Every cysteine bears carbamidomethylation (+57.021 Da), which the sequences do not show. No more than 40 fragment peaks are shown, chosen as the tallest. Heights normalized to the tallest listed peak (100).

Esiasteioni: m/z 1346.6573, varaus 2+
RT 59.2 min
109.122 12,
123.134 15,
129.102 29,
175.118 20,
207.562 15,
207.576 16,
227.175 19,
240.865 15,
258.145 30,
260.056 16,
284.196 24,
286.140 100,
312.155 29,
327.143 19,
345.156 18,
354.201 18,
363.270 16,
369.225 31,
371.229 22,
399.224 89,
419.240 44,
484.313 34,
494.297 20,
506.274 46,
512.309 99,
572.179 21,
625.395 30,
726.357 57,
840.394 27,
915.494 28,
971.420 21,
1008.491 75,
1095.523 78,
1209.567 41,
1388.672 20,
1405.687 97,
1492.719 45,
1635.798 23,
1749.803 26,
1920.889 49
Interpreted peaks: {"175.12": "y1 +R", "419.24": "y3 +PF", "506.27": "y4 +S", "726.36": "y6 +GY", "840.39": "y7 +N", "1008.49": "y9 +PA", "1095.52": "y10 +S", "1209.57": "y11 +N", "1405.69": "y13 +PV", "1492.72": "y14 +S", "1920.89": "y18", "286.14": "b3 +DGI", "399.22": "b4 +I", "512.31": "b5 +L", "625.40": "b6 +L", "1388.67": "y13-NH3", "494.30": "b5-H2O", "258.15": "a3", "371.23": "a4", "484.31": "a5", "227.18": "internal II", "284.20": "internal GII"}
Ranking: {"DGIILLFGNNE(me)SPVNSPANGYSPFR": "high"}
Molecular formula: C121H182N32O38
Mass error: -10.9 ppm
Explained intensity: 74%
Observed mass: 2691.300 Da
Residues whose order the peaks leave open: D1-I3, G8-E11, P13-V14, P17-A18, G20-Y21, P23-F24

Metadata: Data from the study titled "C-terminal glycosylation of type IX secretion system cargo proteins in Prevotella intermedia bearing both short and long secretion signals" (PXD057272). Species sampled: Prevotella intermedia ATCC 25611 = DSM 20706. Recorded for this sample: strain: ATCC 25611; medium: brain-heart infusion and tryptic soy broth with hemin, vitamin K and cysteine; time: 24 h growth. Digestion protease: trypsin. The instrument used was Orbitrap Fusion Lumos.